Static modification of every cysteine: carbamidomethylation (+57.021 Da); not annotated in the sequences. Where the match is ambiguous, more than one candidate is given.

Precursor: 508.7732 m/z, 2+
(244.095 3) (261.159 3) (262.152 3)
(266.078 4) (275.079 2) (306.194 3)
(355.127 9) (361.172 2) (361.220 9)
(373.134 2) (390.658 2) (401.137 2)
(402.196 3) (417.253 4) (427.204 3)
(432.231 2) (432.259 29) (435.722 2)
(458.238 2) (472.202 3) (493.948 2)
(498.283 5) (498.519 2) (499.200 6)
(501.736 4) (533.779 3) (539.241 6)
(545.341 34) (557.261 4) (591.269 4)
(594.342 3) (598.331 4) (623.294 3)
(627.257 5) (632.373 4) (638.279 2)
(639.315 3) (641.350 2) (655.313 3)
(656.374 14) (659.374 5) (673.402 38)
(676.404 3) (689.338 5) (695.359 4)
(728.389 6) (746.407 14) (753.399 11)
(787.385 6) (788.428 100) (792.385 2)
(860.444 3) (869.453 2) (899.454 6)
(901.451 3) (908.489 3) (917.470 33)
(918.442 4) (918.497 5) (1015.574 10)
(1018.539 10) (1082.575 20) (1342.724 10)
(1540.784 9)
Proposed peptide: VEDQLAVSR
Confidence: high
Other contenders: none
Molecular formula: C42H73N13O16 | Neutral mass: 1015.532 Da | Order not shown by the fragments: S8-R9
Interpreted peaks: 244.095 = int. DQ; 262.152 = y2; 355.127 = int. EDQ-H2O; 361.220 = y3; 373.134 = int. EDQ; 432.259 = y4; 472.202 = b4; 545.341 = y5; 656.374 = y6-NH3; 673.402 = y6; 788.428 = y7; 899.454 = y8-H2O; 917.470 = y8

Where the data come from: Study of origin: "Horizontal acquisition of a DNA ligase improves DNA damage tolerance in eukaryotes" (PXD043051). The sample originates from Adineta vaga. The sample: material: whole animal soluble protein extract. Protease: trypsin. Instrument | timsTOF Pro.